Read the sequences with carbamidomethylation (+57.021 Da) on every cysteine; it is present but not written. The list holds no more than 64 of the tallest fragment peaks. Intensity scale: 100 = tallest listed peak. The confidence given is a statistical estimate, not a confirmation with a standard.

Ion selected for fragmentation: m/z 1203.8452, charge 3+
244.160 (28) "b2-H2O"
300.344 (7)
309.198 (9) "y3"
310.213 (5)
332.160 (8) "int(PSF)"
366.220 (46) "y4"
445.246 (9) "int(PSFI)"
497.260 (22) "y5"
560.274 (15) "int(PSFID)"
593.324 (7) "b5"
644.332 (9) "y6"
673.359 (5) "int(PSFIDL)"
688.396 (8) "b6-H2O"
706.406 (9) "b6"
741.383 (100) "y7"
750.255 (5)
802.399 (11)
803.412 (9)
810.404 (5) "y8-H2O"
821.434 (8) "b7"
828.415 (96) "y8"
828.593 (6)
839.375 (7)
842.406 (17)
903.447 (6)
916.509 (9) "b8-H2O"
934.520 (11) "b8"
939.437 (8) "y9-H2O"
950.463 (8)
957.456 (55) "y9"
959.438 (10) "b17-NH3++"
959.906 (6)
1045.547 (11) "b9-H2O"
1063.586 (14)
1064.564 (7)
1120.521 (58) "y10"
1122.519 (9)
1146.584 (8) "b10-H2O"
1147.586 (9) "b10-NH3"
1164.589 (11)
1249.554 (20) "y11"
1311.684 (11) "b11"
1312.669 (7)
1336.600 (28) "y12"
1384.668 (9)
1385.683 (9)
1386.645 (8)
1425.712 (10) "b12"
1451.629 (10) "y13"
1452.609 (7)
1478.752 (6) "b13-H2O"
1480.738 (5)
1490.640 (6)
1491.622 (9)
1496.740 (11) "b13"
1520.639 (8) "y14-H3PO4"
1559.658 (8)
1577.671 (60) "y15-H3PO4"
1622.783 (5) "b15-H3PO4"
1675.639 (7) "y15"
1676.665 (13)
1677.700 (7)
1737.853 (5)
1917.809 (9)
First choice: EK[+4.0251]PSFIDLETFNAGS[+79.9663]DVGS[+79.9663]DSEYESPFMGGAR[+6.0201] (prob. 98%)
Calculated monoisotopic mass: 3608.4977 Da | Mass error: +4.5 ppm | Matched intensity: 76% | Cleavages seen: 19 of 31 | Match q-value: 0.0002 | Observed mass: 3608.514 Da

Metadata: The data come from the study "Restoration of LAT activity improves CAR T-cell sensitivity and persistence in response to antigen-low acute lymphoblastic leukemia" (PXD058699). Source organism: Homo sapiens. Recorded for this sample: strain: Jurkat (CD22BBz CAR clone) co-incubated with NALM6; material: cells; time: 15 min co-incubation; extract: phosphopeptides (TiO2 and Fe-NTA enrichment); fraction: high pH fraction 11. Cleaved with trypsin. Instrument: Q Exactive HF-X (fragmentation by HCD).